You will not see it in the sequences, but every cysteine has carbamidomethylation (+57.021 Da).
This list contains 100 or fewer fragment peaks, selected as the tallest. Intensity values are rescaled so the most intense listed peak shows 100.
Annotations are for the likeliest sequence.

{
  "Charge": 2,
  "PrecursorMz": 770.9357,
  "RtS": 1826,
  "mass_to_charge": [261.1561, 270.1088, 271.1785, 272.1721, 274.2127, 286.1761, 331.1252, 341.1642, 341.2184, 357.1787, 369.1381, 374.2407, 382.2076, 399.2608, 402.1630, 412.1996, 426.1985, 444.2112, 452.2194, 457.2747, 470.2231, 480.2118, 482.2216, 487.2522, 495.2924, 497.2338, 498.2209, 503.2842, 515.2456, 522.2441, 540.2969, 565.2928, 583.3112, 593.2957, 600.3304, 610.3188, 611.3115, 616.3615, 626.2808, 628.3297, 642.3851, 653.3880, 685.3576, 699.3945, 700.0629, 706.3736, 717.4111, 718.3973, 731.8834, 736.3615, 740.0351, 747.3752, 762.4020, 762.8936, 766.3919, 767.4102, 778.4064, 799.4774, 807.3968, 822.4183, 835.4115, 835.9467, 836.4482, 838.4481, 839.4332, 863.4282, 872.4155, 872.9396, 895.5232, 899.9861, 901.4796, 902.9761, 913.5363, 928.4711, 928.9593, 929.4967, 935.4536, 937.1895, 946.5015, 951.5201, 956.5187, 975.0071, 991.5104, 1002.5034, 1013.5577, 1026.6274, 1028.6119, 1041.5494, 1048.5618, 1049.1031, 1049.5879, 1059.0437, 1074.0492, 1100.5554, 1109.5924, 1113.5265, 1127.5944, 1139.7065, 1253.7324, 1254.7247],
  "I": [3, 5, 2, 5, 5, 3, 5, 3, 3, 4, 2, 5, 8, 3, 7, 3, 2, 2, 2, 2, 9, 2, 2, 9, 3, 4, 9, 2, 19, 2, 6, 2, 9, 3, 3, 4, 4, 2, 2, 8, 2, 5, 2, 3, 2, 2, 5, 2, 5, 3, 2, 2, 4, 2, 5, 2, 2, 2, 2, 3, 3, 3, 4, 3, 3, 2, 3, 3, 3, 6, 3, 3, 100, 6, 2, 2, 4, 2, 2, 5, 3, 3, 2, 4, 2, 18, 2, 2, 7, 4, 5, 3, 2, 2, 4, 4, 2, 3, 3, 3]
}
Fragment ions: 261.1561 -> y3, 270.1088 -> b3-18, 331.1252 -> internal SEN, 341.2184 -> internal NLI, 357.1787 -> internal ENL, 374.2407 -> y4, 402.1630 -> b4, 444.2112 -> internal SENL, 457.2747 -> y9^2, 487.2522 -> a5, 497.2338 -> b5-18, 498.2209 -> b5-17, 503.2842 -> y5, 515.2456 -> b5, 610.3188 -> b6-18, 611.3115 -> b6-17, 616.3615 -> y6, 628.3297 -> b6, 653.3880 -> internal PVTLEL, 699.3945 -> y7-18, 717.4111 -> y7, 895.5232 -> y9-18, 913.5363 -> y9, 1026.6274 -> y10, 1139.7065 -> y11, 1253.7324 -> y12
Proposed sequence: ASENLIPVTLELGGK (0.99)
Modifications: none; Chemical formula: C68H117N17O23; Precursor error: +3.9 ppm; Cleavages seen: 9 of 14; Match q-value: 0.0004; Precursor neutral mass: 1539.857 Da; Peptide ends: one end was not made by the enzyme; Order not fixed by the main ion series: A1-E3, P7-V8, G13-K15

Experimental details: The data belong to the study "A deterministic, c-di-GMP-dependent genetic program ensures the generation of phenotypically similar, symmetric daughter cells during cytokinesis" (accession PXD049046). Sample: Myxococcus xanthus. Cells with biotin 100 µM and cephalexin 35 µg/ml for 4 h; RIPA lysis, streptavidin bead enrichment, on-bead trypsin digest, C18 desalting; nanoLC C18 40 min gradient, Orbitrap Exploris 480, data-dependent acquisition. Sample details: material: cells; treatment: biotin 100 µM and cephalexin 35 µg/ml; time: 4 h; medium: 1% CTT liquid medium; extract: streptavidin enrichment of biotinylated proteins, on-bead tryptic digest. The peptides come from proteins digested with trypsin. MS/MS on Orbitrap Exploris 480, fragmentation by HCD.